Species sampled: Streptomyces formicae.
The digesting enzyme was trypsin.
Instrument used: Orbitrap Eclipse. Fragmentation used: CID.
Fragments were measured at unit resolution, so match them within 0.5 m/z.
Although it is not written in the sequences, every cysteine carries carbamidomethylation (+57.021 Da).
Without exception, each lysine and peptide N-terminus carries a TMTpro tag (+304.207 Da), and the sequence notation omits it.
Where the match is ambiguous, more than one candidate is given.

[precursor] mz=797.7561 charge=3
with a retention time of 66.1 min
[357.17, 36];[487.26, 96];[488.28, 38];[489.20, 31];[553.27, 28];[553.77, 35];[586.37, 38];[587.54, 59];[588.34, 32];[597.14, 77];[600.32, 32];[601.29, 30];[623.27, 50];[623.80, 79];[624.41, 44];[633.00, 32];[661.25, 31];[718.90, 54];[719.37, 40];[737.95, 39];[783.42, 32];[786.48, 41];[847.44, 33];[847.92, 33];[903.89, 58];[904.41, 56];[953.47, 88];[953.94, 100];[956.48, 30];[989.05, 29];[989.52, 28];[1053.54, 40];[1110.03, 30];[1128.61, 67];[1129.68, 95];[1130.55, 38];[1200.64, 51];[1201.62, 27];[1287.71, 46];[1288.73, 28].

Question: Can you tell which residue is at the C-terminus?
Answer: Arginine, i.e. R.

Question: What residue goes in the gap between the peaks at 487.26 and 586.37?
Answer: The residue matching the gap of 99.11 is valine (V), residue mass 99.07.

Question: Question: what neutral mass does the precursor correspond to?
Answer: Result 2390.246 Da; calc: (m/z − 1.00728) × 3.

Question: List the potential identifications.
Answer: GTHLYTQSAGDEQLVAQLR
Chance of being right: 0.99

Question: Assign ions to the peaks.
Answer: [(357.17, "b_4(2+)"), (487.26, "y_4"), (488.28, "y_4 isotope"), (553.27, "b_7(2+)"), (586.37, "y_5"), (597.14, "b_8(2+)"), (600.32, "b_3 or y_11(2+)"), (661.25, "b_10(2+)"), (903.89, "b_14(2+)"), (953.47, "b_15(2+)"), (956.48, "y_8"), (1128.61, "y_10")]

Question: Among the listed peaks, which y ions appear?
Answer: y4, y5, y8 and y10.